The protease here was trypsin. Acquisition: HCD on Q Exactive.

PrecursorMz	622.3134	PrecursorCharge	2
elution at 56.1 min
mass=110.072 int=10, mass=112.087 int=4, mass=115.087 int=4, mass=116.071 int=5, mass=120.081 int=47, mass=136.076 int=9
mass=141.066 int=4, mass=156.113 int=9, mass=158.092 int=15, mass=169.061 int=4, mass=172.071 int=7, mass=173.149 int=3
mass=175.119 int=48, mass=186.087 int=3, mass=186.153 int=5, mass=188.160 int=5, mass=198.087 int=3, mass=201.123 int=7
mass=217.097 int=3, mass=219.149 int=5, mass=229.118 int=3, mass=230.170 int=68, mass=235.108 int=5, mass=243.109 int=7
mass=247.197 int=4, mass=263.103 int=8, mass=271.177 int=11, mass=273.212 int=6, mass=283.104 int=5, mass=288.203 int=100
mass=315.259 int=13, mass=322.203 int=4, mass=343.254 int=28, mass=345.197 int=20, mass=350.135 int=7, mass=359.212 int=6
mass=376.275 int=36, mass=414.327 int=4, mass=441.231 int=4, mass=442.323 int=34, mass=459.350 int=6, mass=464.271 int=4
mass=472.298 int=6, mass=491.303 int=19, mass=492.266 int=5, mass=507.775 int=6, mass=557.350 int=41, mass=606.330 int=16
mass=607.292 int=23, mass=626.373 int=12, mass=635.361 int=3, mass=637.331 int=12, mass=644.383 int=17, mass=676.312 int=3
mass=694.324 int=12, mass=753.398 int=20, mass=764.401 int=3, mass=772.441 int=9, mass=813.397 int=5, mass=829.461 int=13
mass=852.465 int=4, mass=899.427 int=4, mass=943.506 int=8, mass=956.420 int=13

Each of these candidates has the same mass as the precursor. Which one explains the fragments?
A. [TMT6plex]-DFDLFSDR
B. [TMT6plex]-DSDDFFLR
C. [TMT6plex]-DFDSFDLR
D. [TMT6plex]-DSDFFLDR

C, namely [TMT6plex]-DFDSFDLR. Counting the matched b and y ions gives 6 for A, 5 for B, 9 for C and 4 for D.

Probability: 0.99
Interpreted peaks: imm R-NH3 112.087; imm F 120.081; y1-NH3 158.092; y1 175.119; whole tag 230.170; y2-NH3 271.177; y2 288.203; b1 345.197; internal FDS 350.135; a2 464.271; b2 492.266; b3 607.292; y5 637.331; b4-H2O 676.312; b4 694.324; y7 899.427; b6 956.420